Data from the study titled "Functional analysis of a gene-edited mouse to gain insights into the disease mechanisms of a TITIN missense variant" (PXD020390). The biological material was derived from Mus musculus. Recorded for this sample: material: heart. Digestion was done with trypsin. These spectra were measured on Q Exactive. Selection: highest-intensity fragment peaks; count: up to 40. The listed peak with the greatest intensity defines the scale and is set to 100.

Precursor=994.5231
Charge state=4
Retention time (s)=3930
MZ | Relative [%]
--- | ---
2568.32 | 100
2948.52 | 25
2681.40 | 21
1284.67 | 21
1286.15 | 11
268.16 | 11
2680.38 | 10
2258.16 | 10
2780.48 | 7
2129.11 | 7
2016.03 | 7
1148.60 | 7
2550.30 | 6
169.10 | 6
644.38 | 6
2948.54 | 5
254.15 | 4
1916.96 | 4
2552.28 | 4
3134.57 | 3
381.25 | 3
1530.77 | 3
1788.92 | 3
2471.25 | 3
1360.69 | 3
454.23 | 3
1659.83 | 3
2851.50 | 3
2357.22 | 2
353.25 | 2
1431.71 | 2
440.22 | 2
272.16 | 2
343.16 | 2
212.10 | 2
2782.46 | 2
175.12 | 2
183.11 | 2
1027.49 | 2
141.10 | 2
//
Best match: ISAINDAGVGEPAVIPNVEIVEKEVAPDFELDAELRR (high, 99%)
Mass error: -0.1 ppm; Source protein: Titin (Ttn, A2ASS6); Residues: 22537-22573; Taxon: Mus musculus; Precursor neutral mass: 3974.063 Da; Order taken from the database: I1-A3, I4-E11, E22-K23, P27-D28, F29-D32, A33-R36
Interpreted peaks: 141.10 internal PA-CO, 169.10 internal PA, 175.12 y1, 183.11 b2-H2O, 212.10 internal PN, 254.15 b3-H2O, 268.16 internal PAV, 272.16 b3, 343.16 internal IND, 381.25 internal PAVI, 454.23 y11 3+, 644.38 y5, 1027.49 b11, 1148.60 y9, 1284.67 y22 2+, 1360.69 y11, 1431.71 y12, 1530.77 y13, 1659.83 y14, 1916.96 y16, 2016.03 y17, 2129.11 y18, 2258.16 y19, 2357.22 y20, 2471.25 y21, 2550.30 y22-H2O, 2568.32 y22, 2681.40 y23, 2780.48 y24, 2851.50 y25, 2948.54 y26